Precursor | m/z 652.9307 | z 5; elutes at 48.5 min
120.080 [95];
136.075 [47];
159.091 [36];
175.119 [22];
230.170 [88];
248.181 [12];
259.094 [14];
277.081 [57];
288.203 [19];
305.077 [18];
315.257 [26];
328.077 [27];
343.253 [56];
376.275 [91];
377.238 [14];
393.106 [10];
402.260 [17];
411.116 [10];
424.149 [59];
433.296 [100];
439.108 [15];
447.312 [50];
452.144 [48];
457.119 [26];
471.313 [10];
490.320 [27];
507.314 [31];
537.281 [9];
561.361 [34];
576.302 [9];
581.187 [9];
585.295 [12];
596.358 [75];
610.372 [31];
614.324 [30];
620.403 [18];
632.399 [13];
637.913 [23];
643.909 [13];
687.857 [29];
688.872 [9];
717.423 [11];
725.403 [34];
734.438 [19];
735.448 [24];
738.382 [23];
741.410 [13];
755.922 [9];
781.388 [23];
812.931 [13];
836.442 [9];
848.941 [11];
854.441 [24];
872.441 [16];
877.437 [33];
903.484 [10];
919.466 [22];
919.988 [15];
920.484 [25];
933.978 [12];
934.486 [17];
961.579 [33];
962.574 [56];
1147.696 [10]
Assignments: 120.080 imm. F; 159.091 imm. W; 175.119 y1; 230.170 intact tag; 288.203 y2; 377.238 b1; 490.320 b2; 561.361 b3; 614.324 y10++; 632.399 b4; 687.857 y11++; 738.382 y12++; 781.388 y20+++; 854.441 y7-H2O; 872.441 y7; 919.466 b7
Ranked matches:
1) [TMT6plex]-FLAADGDPARPDGSWTFAQRPTEQELR: strong, 90%
Intensity explained: 29%
Cleavages seen: 11 of 26
Source protein: Activator of basal transcription 1 (ABT1, Q9ULW3)
Measured neutral mass: 3259.617 Da
Residues the ladder does not order: D5-D7, P8-W15, A18-R20, P21-E25

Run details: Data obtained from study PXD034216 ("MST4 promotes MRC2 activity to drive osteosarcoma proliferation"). Sample organism: Homo sapiens. The sample: strain: SaOS-2; material: osteosarcoma cells; tmt mix: MST4 overexpression and empty vector control, three replicates each. Digestion of the proteins employed trypsin. These are HCD spectra acquired on Orbitrap Fusion.